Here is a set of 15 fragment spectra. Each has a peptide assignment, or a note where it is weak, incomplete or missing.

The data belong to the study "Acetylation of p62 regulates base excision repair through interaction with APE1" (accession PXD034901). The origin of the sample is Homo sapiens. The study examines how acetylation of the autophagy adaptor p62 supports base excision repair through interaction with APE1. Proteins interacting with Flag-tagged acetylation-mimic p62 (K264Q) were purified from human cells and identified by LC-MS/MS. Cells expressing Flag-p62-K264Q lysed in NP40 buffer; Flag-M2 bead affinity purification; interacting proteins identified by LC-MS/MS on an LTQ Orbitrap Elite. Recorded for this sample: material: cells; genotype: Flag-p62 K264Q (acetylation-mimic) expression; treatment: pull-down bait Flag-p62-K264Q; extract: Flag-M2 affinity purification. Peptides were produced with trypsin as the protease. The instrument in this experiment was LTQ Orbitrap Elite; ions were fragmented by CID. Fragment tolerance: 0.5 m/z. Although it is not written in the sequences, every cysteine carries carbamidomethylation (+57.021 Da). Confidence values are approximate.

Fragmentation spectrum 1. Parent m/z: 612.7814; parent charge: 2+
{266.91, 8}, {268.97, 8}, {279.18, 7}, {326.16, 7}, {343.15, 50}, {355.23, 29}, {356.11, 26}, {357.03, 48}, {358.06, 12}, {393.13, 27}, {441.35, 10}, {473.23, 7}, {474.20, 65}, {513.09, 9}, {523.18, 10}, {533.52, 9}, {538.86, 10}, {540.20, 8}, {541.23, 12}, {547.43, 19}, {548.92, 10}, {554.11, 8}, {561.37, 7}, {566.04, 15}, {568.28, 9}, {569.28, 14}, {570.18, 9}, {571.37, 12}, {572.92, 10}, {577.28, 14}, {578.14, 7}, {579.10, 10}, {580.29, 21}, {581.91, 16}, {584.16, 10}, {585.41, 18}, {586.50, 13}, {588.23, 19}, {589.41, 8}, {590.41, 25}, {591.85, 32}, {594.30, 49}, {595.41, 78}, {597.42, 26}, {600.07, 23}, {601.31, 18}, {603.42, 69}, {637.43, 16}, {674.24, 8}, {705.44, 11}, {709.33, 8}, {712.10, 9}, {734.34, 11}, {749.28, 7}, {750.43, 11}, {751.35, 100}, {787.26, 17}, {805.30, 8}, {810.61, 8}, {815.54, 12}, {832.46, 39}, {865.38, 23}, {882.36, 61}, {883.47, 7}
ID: FMNPFNMPNL
How sure: confident, 99%
Mods: none; Matched intensity: 36%; Backbone bonds with an ion: 5 of 9; Protein match: Stress-induced-phosphoprotein 1 (STIP1, P31948); Neutral mass: 1223.548 Da
Fragment ions: y3 at 343.15, y4 at 474.20, y5 at 588.23, y7 at 832.46, b2 at 279.18, b3 at 393.13, b6 at 751.35, b7 at 882.36, y3-NH3 at 326.16, b4-NH3 at 473.23, precursor-H2O^2+ at 603.42, y5 13C at 589.41, b7 13C at 883.47

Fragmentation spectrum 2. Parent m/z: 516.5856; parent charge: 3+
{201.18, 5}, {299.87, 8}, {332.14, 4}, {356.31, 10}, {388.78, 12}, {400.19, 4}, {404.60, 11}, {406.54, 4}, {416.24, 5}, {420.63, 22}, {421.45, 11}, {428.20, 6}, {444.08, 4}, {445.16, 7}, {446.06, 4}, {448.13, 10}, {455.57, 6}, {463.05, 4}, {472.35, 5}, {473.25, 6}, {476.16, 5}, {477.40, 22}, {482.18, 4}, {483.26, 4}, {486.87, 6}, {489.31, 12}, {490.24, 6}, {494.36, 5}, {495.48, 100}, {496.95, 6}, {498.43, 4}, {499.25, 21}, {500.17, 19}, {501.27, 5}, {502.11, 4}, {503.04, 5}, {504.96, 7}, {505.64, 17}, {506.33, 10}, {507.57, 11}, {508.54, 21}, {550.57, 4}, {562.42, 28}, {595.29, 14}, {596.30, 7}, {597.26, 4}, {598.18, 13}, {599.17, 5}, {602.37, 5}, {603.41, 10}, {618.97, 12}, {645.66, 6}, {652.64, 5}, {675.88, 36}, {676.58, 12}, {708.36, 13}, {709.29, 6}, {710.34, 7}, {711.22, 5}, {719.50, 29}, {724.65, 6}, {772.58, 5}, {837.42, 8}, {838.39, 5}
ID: (+27.99)-M(+15.99)REHLELFWSR
How sure: fairly confident, 85%
Mods: formylation on the N-terminus and oxidation on M1; Matched intensity: 20%; Backbone bonds with an ion: 6 of 10; Protein match: Clathrin heavy chain 1 (CLTC, Q00610); Neutral mass: 1546.735 Da
Fragment ions: y3 at 448.13, y4 at 595.29, y5 at 708.36, y6 at 837.42, b2 at 332.14, b4 at 598.18, b5^2+ at 356.31, b6^2+ at 420.63, b7^2+ at 477.40, y4 13C at 596.30, b4 13C at 599.17, y5 13C at 709.29, y6 13C at 838.39

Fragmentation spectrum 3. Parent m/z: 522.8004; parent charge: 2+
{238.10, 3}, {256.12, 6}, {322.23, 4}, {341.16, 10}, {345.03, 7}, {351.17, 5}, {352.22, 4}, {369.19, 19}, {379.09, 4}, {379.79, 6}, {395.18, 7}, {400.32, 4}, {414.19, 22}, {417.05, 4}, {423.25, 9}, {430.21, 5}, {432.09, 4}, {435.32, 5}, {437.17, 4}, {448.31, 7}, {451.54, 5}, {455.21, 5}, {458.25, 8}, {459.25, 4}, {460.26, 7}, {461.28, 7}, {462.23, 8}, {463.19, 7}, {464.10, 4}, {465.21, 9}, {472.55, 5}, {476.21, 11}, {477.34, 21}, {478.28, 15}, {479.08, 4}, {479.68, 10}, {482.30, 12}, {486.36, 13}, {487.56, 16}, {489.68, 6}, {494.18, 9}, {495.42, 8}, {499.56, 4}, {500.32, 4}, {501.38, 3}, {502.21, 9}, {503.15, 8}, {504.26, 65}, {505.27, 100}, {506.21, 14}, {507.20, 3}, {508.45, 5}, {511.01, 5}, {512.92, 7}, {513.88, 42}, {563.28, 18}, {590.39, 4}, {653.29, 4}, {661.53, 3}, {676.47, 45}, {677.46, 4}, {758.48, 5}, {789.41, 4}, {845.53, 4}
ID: (+27.99)-LNILDTLSK
How sure: leaning, 80%
Neutral mass: 1043.586 Da
Fragment ions: y4 at 448.31, y5 at 563.28, y6 at 676.47, y7 at 789.41, b2 at 256.12, b3 at 369.19, b4 at 482.30, y4-H2O at 430.21, b2-H2O at 238.10, b3-H2O at 351.17, b4-NH3 at 465.21, a3 at 341.16, precursor-H2O^2+ at 513.88, y6 13C at 677.46

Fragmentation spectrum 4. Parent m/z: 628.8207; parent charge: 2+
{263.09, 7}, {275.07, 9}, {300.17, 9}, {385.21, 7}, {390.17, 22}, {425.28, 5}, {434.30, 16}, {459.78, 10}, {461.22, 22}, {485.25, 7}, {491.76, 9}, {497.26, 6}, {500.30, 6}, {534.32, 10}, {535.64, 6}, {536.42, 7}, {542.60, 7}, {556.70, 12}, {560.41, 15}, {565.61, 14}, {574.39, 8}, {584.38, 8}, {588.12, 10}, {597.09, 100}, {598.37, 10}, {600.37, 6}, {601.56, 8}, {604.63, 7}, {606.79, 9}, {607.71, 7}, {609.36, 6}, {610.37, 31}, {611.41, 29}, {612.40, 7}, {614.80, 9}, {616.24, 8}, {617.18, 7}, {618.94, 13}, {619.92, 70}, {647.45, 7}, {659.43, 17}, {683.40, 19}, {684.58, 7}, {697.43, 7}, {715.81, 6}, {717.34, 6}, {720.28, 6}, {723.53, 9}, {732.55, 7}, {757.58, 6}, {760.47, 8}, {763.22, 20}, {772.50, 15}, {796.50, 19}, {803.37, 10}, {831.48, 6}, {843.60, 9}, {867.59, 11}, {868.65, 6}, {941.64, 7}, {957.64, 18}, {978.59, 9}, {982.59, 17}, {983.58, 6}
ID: (+27.99)-VFDAIM(+15.99)NFKK
How sure: fairly confident, 90%
Mods: formylation on the N-terminus and oxidation on M6; Matched intensity: 32%; Backbone bonds with an ion: 6 of 9; Protein match: Elongation factor 2 (EEF2, P13639); Neutral mass: 1255.627 Da
Fragment ions: y4 at 536.42, y5 at 683.40, y6 at 796.50, y7 at 867.59, y7^2+ at 434.30, y8 at 982.59, y8^2+ at 491.76, y9^2+ at 565.61, b3 at 390.17, b4 at 461.22, b5 at 574.39, b2 or y2 at 275.07, precursor-H2O^2+ at 619.92, y5 13C at 684.58, y7 13C at 868.65, y8 13C at 983.58

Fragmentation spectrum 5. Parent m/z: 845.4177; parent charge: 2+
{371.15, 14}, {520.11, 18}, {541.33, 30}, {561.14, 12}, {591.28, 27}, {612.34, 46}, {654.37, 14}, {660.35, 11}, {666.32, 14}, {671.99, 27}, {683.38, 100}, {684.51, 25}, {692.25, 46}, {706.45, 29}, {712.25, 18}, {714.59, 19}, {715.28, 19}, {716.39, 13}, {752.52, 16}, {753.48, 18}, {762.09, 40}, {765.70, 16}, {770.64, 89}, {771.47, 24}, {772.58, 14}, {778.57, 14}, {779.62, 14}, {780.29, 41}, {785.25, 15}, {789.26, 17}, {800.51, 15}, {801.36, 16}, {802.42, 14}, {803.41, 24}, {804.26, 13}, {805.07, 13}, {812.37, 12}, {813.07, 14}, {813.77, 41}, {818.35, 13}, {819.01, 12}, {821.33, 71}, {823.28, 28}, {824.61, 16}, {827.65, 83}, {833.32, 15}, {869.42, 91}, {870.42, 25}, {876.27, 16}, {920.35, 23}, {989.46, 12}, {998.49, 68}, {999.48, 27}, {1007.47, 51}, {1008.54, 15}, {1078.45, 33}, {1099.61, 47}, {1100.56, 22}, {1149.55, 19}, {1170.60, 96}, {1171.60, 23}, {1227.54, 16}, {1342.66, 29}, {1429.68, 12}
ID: KNGQLAASVETAGDSEL
How sure: confident, 99%
Mods: none; Matched intensity: 57%; Backbone bonds with an ion: 11 of 16; Protein match: Fascin (FSCN1, Q16658); Neutral mass: 1688.821 Da
Fragment ions: y5 at 520.11, y6 at 591.28, y7 at 692.25, y8 at 821.33, y9 at 920.35, y10 at 1007.47, y11 at 1078.45, y12 at 1149.55, b5 at 541.33, b6 at 612.34, b7 at 683.38, b9 at 869.42, b10 at 998.49, b11 at 1099.61, b12 at 1170.60, b13 at 1227.54, b14 at 1342.66, b14^2+ at 671.99, b15 at 1429.68, y10-H2O at 989.46, b7-NH3 at 666.32, b8-NH3 at 753.48, b7 13C at 684.51, b9 13C at 870.42, b10 13C at 999.48, y10 13C at 1008.54, b11 13C at 1100.56, b12 13C at 1171.60

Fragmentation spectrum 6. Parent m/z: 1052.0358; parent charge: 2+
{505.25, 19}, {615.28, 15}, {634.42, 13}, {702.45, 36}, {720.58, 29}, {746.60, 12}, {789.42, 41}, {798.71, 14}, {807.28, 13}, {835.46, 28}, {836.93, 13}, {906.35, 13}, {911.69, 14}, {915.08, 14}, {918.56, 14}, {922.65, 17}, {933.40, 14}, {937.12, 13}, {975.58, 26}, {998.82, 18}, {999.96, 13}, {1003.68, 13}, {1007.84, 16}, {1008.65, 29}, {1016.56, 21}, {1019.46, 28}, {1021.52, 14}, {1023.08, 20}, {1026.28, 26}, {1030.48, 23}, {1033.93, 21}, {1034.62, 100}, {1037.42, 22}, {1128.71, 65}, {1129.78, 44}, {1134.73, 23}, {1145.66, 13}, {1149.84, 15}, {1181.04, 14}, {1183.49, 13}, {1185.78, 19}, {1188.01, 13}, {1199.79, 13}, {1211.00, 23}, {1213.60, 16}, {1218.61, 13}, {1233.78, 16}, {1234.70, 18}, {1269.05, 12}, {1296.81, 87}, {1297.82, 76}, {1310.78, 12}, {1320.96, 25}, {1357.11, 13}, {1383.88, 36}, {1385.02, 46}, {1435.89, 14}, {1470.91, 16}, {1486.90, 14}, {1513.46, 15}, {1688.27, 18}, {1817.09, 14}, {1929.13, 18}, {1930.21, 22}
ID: (+27.99)-YLLSQSSPAPLTAAEEELR
How sure: fairly confident, 85%
Mods: formylation on the N-terminus; Matched intensity: 39%; Backbone bonds with an ion: 9 of 18; Protein match: Twinfilin-1 (TWF1, Q12792); Neutral mass: 2102.057 Da
Fragment ions: y6 at 746.60, y8 at 918.56, y10 at 1128.71, y11 at 1199.79, y12 at 1296.81, y13 at 1383.88, y14 at 1470.91, b4 at 505.25, b6 at 720.58, b9 at 975.58, b11 at 1185.78, b18 at 1929.13, b6-H2O at 702.45, b7-H2O at 789.42, y10 13C at 1129.78, y12 13C at 1297.82, b18 13C at 1930.21

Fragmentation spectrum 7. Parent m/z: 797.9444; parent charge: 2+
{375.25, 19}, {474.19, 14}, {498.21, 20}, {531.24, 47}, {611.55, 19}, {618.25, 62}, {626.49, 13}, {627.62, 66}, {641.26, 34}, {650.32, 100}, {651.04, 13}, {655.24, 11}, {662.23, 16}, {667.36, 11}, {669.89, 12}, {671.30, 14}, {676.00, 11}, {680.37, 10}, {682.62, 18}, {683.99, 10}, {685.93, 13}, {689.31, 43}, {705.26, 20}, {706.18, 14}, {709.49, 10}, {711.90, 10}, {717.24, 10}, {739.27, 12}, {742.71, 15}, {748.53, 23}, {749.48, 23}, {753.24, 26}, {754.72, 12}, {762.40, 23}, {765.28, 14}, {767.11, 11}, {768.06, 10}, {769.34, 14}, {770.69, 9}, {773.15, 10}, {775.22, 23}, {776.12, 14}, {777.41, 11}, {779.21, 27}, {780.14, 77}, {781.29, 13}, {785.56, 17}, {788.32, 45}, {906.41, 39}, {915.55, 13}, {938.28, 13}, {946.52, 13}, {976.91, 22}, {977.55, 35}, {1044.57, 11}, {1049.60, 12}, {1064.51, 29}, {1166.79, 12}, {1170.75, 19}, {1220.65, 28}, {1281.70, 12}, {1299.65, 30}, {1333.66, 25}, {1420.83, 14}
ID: (+27.99)-APVPASELLASGVLSR
How sure: fairly confident, 90%
Mods: formylation on the N-terminus; Matched intensity: 43%; Backbone bonds with an ion: 11 of 15; Protein match: Plectin (PLEC, Q15149); Neutral mass: 1593.874 Da
Fragment ions: y3 at 375.25, y4 at 474.19, y5 at 531.24, y6 at 618.25, y7 at 689.31, y9 at 915.55, y10 at 1044.57, y13 at 1299.65, y13^2+ at 650.32, y15^2+ at 748.53, b7 at 680.37, b9 at 906.41, b10 at 977.55, b11 at 1064.51, b13 at 1220.65, b14 at 1333.66, b15 at 1420.83, y7-H2O at 671.30, y13-H2O^2+ at 641.26, b7-H2O at 662.23

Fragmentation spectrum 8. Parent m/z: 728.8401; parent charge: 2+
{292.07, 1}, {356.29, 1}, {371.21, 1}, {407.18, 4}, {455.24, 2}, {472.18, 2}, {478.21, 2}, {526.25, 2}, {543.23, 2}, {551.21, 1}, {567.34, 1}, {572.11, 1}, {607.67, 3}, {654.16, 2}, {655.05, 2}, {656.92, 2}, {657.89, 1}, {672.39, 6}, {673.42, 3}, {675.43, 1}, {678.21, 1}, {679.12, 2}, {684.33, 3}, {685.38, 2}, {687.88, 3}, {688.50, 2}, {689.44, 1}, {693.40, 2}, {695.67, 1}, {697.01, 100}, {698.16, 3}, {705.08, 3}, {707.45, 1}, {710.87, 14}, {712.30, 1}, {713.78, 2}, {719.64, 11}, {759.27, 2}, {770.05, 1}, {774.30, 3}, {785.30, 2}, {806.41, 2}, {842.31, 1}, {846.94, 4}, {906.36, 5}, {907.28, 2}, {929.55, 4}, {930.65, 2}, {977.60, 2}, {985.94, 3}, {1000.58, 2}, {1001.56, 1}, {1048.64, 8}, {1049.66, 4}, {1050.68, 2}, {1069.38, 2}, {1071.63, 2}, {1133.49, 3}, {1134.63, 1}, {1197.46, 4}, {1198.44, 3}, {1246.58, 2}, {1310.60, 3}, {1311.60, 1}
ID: not identified
Neutral mass: 1455.666 Da

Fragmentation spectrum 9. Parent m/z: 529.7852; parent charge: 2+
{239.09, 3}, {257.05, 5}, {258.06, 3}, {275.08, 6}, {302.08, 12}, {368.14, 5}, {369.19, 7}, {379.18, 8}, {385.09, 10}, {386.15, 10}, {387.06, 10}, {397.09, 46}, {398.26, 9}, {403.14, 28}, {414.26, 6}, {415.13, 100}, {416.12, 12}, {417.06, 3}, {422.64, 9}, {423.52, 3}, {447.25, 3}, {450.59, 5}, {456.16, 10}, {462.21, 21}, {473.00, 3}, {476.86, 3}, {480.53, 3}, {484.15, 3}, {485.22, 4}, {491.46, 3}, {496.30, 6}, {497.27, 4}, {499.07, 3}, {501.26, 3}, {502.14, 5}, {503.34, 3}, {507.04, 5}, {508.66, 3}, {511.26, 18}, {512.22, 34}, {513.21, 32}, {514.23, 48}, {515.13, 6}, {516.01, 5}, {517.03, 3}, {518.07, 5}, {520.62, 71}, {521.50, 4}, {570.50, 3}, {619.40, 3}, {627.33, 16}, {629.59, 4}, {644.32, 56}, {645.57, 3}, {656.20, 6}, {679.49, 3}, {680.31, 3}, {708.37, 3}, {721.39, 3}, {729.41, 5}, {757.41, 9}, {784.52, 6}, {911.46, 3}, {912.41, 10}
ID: (+27.99)-WSLLQQQK
How sure: fairly confident, 90%
Mods: formylation on the N-terminus; Matched intensity: 63%; Backbone bonds with an ion: 6 of 7; Protein match: Keratin, type II cytoskeletal 8 (KRT8, P05787); Neutral mass: 1057.556 Da
Fragment ions: y2 at 275.08, y3 at 403.14, y5 at 644.32, y6 at 757.41, y7^2+ at 422.64, b2 at 302.08, b3 at 415.13, b5 at 656.20, b7 at 912.41, y3-H2O at 385.09, y4-NH3 at 514.23, y5-NH3 at 627.33, b3-H2O at 397.09, a3 at 387.06, precursor-H2O^2+ at 520.62, b3-H2O 13C at 398.26, b3 13C at 416.12, y4-NH3 13C at 515.13

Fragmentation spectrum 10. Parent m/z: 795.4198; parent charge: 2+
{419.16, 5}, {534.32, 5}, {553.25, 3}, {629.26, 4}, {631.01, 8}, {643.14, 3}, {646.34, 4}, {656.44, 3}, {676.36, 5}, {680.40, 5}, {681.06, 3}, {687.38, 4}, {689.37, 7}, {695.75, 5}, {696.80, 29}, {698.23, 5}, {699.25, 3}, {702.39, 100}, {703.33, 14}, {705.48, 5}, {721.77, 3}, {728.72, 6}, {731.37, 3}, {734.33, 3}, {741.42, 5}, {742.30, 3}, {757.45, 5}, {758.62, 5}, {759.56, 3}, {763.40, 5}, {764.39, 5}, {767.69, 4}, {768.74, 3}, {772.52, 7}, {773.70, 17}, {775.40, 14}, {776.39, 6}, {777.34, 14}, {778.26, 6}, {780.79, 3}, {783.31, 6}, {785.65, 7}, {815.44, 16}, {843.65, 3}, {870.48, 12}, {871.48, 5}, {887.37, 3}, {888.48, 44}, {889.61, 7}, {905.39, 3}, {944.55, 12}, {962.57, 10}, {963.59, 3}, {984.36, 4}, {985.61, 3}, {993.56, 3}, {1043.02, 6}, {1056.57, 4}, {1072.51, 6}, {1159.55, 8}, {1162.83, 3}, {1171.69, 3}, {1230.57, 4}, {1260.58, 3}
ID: VLFASQEIPAS(+27.99)PFR
How sure: fairly confident, 90%
Mods: formylation on S11; Matched intensity: 54%; Backbone bonds with an ion: 9 of 13; Protein match: Filamin-B (FLNB, O75369); Neutral mass: 1588.825 Da
Fragment ions: y3 at 419.16, y4 at 534.32, y6 at 702.39, y7 at 815.44, y8 at 944.55, y9 at 1072.51, y10 at 1159.55, y11 at 1230.57, y12^2+ at 689.37, b6 at 646.34, b7 at 775.40, b8 at 888.48, b10 at 1056.57, b11 at 1171.69, b6-NH3 at 629.26, b7-H2O at 757.45, b8-H2O at 870.48, y6 13C at 703.33, b7 13C at 776.39, b8 13C at 889.61

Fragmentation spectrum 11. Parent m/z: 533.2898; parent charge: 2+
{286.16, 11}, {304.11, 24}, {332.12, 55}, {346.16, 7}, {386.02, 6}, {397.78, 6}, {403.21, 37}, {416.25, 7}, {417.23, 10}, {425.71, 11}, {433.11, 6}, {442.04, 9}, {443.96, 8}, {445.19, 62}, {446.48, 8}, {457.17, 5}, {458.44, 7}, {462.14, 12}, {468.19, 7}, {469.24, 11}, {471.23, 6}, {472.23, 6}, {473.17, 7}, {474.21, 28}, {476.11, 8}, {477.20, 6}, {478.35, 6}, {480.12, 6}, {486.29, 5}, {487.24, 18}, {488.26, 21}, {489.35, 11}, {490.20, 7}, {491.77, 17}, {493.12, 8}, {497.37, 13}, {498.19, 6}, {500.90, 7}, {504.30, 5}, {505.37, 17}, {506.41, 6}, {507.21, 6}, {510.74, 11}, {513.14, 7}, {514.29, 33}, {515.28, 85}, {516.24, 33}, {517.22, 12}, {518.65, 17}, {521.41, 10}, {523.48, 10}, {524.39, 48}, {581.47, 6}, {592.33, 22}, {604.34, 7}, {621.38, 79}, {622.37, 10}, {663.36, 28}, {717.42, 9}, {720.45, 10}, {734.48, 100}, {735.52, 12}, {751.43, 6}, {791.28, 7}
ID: (+27.99)-FGVIFAGAQK
How sure: fairly confident, 90%
Mods: formylation on the N-terminus; Matched intensity: 50%; Backbone bonds with an ion: 5 of 9; Protein match: Phosphoserine aminotransferase (PSAT1, Q9Y617); Neutral mass: 1064.565 Da
Fragment ions: y3 at 346.16, y4 at 403.21, y5 at 474.21, y6 at 621.38, y7 at 734.48, b3 at 332.12, b4 at 445.19, b5 at 592.33, b6 at 663.36, b7 at 720.45, y6-NH3 at 604.34, y7-NH3 at 717.42, a3 at 304.11, a4 or y8^2+ at 417.23, precursor-H2O^2+ at 524.39, y6 13C at 622.37, y7 13C at 735.52

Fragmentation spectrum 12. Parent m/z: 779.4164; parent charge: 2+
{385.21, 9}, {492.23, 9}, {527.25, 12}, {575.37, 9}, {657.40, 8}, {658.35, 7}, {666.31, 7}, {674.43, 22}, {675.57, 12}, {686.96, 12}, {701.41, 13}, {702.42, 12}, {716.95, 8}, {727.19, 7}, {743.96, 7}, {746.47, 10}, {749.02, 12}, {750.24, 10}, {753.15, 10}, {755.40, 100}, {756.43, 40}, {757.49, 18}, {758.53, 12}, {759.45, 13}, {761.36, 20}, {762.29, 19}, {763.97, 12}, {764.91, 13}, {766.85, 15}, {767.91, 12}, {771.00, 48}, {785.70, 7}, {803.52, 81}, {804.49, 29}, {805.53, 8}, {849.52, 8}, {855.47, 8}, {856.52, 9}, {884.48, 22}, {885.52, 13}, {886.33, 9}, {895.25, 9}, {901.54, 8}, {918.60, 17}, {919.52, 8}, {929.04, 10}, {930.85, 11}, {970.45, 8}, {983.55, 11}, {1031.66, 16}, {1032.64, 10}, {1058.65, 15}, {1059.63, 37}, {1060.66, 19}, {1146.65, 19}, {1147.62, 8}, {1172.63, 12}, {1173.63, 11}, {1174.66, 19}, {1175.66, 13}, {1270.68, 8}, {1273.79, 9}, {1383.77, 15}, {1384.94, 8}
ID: (+27.99)-NLRDIDEVSSLLR
How sure: leaning, 65%
Neutral mass: 1556.818 Da
Fragment ions: y5 at 575.37, y6 at 674.43, y7 at 803.52, y8 at 918.60, y9 at 1031.66, y10 at 1146.65, b4 at 527.25, b6 at 755.40, b7 at 884.48, b8 at 983.55, b11 at 1270.68, b12 at 1383.77, y6-NH3 at 657.40, y7-H2O at 785.70, y8-NH3 at 901.54, a7 at 856.52, y6 13C at 675.57, b6 13C at 756.43, y7 13C at 804.49, b7 13C at 885.52, y8 13C at 919.52, y9 13C at 1032.64, y10 13C at 1147.62, b12 13C at 1384.94

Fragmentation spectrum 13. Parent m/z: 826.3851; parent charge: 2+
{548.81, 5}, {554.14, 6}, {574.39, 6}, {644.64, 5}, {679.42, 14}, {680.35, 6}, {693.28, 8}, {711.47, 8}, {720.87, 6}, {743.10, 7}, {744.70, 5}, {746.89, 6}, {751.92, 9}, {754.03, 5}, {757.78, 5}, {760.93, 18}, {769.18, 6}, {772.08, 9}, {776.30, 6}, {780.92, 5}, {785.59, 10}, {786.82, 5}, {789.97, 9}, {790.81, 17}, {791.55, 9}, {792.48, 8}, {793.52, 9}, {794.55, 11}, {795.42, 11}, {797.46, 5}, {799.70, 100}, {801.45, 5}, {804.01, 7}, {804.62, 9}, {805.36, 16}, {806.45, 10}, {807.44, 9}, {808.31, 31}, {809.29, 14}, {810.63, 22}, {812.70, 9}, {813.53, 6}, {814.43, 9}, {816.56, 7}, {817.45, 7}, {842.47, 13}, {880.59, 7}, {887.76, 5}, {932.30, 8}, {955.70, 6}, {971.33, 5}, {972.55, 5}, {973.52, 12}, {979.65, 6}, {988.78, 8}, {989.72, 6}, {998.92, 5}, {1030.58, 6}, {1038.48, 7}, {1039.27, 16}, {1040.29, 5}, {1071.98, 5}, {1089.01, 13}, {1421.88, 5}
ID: FVSSSSSGAYGGGYGGVL
How sure: tentative, 60%
Neutral mass: 1650.756 Da
Fragment ions: y8 at 679.42, y9 at 842.47, b9 at 810.63, b10 at 973.52, b11 at 1030.58, a8 at 711.47, precursor-H2O^2+ at 817.45, y8 13C at 680.35

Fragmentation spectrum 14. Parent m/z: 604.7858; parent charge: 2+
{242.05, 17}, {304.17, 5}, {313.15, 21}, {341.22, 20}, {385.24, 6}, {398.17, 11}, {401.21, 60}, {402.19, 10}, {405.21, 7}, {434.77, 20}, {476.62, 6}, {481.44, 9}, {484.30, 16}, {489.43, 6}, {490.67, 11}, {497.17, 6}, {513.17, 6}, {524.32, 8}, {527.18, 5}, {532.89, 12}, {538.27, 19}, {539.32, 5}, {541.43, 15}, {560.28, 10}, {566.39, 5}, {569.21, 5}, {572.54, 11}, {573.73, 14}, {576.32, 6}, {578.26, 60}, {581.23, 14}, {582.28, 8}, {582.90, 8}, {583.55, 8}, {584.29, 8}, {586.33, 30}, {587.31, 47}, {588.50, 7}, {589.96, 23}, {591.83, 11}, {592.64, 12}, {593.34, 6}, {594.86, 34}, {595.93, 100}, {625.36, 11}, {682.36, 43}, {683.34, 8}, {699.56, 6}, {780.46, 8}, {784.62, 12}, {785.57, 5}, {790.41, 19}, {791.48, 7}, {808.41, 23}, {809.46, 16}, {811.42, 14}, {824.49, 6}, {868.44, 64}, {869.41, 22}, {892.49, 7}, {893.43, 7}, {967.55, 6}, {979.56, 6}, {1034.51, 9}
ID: (+27.99)-VNVGEGSHPER
How sure: fairly confident, 85%
Mods: formylation on the N-terminus; Matched intensity: 54%; Backbone bonds with an ion: 10 of 10; Protein match: Filamin-C (FLNC, Q14315); Neutral mass: 1207.557 Da
Fragment ions: y2 at 304.17, y3 at 401.21, y4 at 538.27, y5 at 625.36, y6 at 682.36, y7 at 811.42, y8 at 868.44, y8^2+ at 434.77, y9 at 967.55, y9^2+ at 484.30, y10^2+ at 541.43, b2 at 242.05, b3 at 341.22, b4 at 398.17, b5 at 527.18, b6 at 584.29, b8 at 808.41, b10 at 1034.51, b6-H2O at 566.39, b8-H2O at 790.41, a3 or y5^2+ at 313.15, precursor-H2O^2+ at 595.93, y3 13C at 402.19, y4 13C at 539.32, y6 13C at 683.34, y8 13C at 869.41

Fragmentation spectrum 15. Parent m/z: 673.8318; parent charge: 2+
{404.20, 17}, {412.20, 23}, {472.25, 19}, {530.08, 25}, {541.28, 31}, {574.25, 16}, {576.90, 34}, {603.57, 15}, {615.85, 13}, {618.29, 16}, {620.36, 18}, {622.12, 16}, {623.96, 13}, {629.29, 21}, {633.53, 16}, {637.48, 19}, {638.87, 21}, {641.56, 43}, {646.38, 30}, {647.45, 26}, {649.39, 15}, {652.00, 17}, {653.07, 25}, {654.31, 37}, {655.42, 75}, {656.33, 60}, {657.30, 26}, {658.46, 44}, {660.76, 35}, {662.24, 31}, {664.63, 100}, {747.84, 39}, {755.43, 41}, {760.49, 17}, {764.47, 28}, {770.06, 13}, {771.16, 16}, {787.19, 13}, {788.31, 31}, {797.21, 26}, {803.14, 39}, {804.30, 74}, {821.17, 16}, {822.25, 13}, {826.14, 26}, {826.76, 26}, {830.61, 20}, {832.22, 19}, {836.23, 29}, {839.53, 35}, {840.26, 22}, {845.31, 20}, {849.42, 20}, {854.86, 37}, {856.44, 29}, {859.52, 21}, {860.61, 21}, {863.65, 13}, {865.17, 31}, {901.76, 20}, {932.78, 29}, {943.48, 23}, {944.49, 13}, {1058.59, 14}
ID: (+27.99)-LFDSTTLEHQK
How sure: leaning, 80%
Neutral mass: 1345.649 Da
Fragment ions: y3 at 412.20, y4 at 541.28, y5 at 654.31, y6 at 755.43, y7 at 856.44, y8 at 943.48, y8^2+ at 472.25, y9 at 1058.59, y10^2+ at 603.57, b3 at 404.20, b5-H2O at 574.25, precursor-H2O^2+ at 664.63, y8 13C at 944.49